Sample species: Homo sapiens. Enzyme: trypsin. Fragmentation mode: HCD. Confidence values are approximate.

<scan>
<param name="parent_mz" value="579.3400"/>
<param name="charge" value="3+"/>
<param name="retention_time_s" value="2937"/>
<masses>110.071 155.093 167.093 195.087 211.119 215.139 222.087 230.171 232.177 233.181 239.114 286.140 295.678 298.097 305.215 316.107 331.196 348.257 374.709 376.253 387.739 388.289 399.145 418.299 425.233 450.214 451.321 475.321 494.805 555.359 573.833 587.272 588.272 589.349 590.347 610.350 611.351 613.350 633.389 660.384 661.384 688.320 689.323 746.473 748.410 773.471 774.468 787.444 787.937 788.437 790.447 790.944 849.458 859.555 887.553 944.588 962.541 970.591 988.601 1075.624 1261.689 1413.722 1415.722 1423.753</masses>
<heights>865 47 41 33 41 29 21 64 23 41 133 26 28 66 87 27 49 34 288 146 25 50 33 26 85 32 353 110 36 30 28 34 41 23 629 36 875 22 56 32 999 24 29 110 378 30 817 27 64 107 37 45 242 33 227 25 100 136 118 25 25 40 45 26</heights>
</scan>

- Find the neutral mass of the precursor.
  Neutral mass = 3 × (m/z − 1.00728) = 1734.998 Da.

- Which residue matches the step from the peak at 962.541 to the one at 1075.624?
  Here the gap is 113.083, a match for leucine or isoleucine (L/I) with its residue mass of 113.084.

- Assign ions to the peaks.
  661.384 (b4+), 611.351 (y2+), 110.071 (H immonium), 774.468 (b5+), 590.347 (b3+), 748.410 (y3+), 451.321 (y1+), 374.709 (y3++), 849.458 (y4+), 887.553 (b6+), 376.253 (b1+), 970.591 (b7-H2O+), 239.114 (internal TH), 988.601 (b7+), 746.473 (a5+), 475.321 (b2+), 962.541 (y5+), 305.215 (cleaved tag), 425.233 (y4++), 298.097 (internal HC(+57.02)), 633.389 (a4+), 211.119 (internal TH-CO), 348.257 (a1+), 399.145 (internal THC(+57.02)), 859.555 (a6+), 215.139 (internal LT), 573.833 (y7++), 286.140 (internal VDA), 1261.689 (y8+), 1075.624 (y6+)

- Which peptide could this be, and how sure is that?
  (+304.21)-AVDALLTHC(+57.02)K(+304.21) (prob. 99%)

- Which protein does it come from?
  Ribosomal L1 domain-containing protein 1 (RSL1D1, O76021), residues 39 to 48.

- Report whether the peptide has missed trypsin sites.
  No missed cleavages.